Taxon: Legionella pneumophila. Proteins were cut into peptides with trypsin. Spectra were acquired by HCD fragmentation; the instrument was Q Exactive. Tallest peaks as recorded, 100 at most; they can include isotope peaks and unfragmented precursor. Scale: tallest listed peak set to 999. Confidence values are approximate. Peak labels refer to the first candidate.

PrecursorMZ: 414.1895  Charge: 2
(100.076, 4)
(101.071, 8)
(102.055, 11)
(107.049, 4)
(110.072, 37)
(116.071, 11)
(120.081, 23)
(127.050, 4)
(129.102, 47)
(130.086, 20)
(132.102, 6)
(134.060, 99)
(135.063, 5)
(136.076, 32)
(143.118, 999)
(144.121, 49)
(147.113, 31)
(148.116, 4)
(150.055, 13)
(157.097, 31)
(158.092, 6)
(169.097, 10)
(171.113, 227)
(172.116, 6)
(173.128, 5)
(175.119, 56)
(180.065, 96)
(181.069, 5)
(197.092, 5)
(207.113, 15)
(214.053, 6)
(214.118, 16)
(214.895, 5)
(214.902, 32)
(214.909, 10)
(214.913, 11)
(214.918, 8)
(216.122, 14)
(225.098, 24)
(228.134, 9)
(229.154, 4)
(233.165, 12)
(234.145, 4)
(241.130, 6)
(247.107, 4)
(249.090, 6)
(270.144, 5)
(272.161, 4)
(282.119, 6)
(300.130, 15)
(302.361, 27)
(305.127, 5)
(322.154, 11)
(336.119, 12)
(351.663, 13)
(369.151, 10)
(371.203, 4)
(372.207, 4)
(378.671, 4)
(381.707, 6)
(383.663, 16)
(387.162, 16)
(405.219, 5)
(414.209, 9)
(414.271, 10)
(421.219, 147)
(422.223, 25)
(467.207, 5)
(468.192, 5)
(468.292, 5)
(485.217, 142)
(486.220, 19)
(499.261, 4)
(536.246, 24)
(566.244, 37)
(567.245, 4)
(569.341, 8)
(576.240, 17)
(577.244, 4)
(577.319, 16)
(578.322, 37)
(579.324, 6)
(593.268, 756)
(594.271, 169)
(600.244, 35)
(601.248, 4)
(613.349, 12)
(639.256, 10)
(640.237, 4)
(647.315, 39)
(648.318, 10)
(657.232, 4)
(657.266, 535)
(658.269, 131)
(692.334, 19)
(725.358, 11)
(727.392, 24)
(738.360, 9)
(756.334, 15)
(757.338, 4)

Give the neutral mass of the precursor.
Multiplying (m/z − 1.00728) by 2 gives a neutral mass of 826.364 Da.

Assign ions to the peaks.
mz,ion
175.119,y1 +R
322.154,y2 +M[Oxidation]
485.217,y3 +Y
600.244,y4 +D
657.266,y5 +G
756.334,y6 +V
378.671,y6++
171.113,b2 +AV
228.134,b3 +G
158.092,y1-NH3
305.127,y2-NH3
421.219,y3-CH4SO
467.207,y3-H2O
468.192,y3-NH3
536.246,y4-CH4SO
593.268,y5-CH4SO
639.256,y5-H2O
640.237,y5-NH3
692.334,y6-CH4SO
143.118,a2
129.102,int(VG-CO)
157.097,int(VG)
336.119,int(GDY)
136.076,immonium Y
144.121,a2 13C
172.116,b2 13C
422.223,y3-CH4SO 13C
486.220,y3 13C
594.271,y5-CH4SO 13C
601.248,y4 13C
658.269,y5 13C
757.338,y6 13C

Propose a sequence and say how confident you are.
{"AVGDYM[Oxidation]R": 0.99}

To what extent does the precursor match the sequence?
Computed m/z 414.1894, giving +0.1 ppm error.

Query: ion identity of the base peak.
Peak at m/z 143.118, assigned a2: the first 2 residues (AV), charge 1+, minus CO.

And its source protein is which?
Type 4 apparatus protein DotM (dotM, Q5ZYC7), residues 92 to 98.